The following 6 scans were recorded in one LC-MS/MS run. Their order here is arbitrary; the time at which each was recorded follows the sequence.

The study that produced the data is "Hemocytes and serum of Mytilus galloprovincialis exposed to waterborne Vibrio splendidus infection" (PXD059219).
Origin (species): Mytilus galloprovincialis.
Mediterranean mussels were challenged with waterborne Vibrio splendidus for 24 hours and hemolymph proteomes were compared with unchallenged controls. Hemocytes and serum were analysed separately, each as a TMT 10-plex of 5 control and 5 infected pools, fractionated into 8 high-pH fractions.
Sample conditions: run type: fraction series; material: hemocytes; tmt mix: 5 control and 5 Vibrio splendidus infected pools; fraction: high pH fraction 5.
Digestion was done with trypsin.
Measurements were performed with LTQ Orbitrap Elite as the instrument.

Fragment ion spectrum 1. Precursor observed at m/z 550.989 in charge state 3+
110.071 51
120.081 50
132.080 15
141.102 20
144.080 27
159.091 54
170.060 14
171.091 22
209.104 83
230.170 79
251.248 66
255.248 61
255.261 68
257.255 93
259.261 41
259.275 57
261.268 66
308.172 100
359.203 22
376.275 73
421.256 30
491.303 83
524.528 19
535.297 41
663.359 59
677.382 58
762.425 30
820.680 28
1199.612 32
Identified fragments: 376.275 (y1), 491.303 (y2), 677.382 (y3), 209.104 (b2), 308.172 (b3), 421.256 (b4), 535.297 (b5), 663.359 (b6), 762.425 (b7), 110.071 (imm H), 159.091 (imm W), 230.170 (intact tag)
Candidate: AHVLNQVVIWDK(+229.16), 0.99
RT: 108.0 min

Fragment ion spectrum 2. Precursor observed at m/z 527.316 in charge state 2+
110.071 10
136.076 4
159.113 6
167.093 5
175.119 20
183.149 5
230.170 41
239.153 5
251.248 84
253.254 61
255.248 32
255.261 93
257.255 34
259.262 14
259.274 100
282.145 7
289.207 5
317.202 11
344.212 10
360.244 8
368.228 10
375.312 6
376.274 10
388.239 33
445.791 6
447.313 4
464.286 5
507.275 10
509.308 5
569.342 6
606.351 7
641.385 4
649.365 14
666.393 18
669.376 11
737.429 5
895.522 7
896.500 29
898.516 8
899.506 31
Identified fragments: 175.119 (y1), 569.342 (y5), 666.393 (y6), 737.429 (y7), 317.202 (b1), 388.239 (b2), 669.376 (b5), 368.228 (y3-NH3), 649.365 (y6-NH3), 289.207 (a1), 360.244 (a2), 641.385 (a5), 230.170 (intact tag)
Candidate: (+229.16)-SAPPSPLR, 0.99
RT: 61.8 min

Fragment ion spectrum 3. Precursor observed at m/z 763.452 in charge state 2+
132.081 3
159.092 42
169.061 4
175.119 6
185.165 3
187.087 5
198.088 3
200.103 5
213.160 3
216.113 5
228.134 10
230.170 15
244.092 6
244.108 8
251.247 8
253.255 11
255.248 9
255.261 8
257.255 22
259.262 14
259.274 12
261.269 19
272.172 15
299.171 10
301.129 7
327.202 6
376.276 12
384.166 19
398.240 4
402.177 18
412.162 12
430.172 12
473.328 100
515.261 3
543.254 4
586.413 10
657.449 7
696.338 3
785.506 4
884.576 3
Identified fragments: 376.276 (y1), 473.328 (y2), 586.413 (y3), 657.449 (y4), 785.506 (y5), 884.576 (y6), 244.092 (b3), 430.172 (b4), 543.254 (b5), 169.061 (b2-H2O), 412.162 (b4-H2O), 402.177 (a4), 515.261 (a5), 185.165 (int IV-CO), 200.103 (int QA), 213.160 (int IV), 216.113 (int GW-CO), 228.134 (int VQ), 244.108 (int GW), 299.171 (int VQA), 301.129 (int GGW), 327.202 (int VVQ), 398.240 (int VVQA), 159.092 (imm W), 230.170 (intact tag)
Candidate: EGGWIVVQAIPK(+229.16), 0.99
RT: 139.4 min

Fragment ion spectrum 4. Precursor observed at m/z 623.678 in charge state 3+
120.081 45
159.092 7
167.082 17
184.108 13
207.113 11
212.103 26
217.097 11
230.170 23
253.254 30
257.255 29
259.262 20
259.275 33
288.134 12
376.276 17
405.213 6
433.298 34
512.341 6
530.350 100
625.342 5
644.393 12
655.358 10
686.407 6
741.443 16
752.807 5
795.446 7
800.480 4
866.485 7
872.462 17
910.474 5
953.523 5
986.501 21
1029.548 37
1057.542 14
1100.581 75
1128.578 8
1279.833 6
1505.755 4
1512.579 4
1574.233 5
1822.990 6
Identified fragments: 376.276 (y1), 433.298 (y2), 530.350 (y3), 644.393 (y4), 741.443 (y5), 405.213 (b4), 872.462 (b8), 986.501 (b9), 1057.542 (b10), 1128.578 (b11), 512.341 (y3-H2O), 866.485 (y7-NH3), 217.097 (b2-H2O), 288.134 (b3-H2O), 207.113 (a2), 1029.548 (a10), 1100.581 (a11), 184.108 (int PN-CO), 212.103 (int PN), 120.081 (imm F), 230.170 (intact tag)
Candidate: FSAVVRPDNAAPNPGK(+229.16), 0.99
RT: 72.6 min

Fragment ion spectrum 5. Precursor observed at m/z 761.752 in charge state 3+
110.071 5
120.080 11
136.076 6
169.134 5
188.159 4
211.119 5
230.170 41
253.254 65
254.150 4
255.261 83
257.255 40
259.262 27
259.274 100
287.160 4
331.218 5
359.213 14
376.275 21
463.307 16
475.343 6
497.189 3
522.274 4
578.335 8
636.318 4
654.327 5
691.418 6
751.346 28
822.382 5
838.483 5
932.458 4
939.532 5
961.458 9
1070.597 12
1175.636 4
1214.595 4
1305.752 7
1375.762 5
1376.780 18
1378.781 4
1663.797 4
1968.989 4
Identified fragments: 376.275 (y1), 463.307 (y2), 578.335 (y3), 691.418 (y4), 838.483 (y5), 939.532 (y6), 1305.752 (y10), 359.213 (b1), 522.274 (b2), 636.318 (b3), 751.346 (b4), 822.382 (b5), 961.458 (b6-NH3), 1214.595 (b9-NH3), 331.218 (a1), 254.150 (int PVG), 120.080 (imm F), 136.076 (imm Y), 230.170 (intact tag)
Candidate: (+229.16)-EYNN(+0.98)ARPVGITFIDSK(+229.16), 0.98
RT: 125.3 min

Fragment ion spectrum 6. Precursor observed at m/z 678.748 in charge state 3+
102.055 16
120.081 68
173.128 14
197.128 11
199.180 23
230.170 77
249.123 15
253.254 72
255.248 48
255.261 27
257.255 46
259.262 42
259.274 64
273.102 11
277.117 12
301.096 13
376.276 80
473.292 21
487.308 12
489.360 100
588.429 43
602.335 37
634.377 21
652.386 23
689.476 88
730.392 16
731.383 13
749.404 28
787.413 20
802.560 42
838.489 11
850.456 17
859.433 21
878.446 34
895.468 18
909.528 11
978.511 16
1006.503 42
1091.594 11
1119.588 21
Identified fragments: 376.276 (y1), 489.360 (y2), 588.429 (y3), 689.476 (y4), 802.560 (y5), 277.117 (b2), 634.377 (b3), 749.404 (b4), 878.446 (b5), 1006.503 (b6), 1119.588 (b7), 249.123 (a2), 850.456 (a5), 978.511 (a6), 1091.594 (a7), 473.292 (int K(+229.16)D), 487.308 (int EK(+229.16)), 602.335 (int EK(+229.16)D), 730.392 (int K(+229.16)DEQ), 102.055 (imm E), 120.081 (imm F), 230.170 (intact tag)
Candidate: FEK(+229.16)DEQLLITVIK(+229.16), 0.99
RT: 138.8 min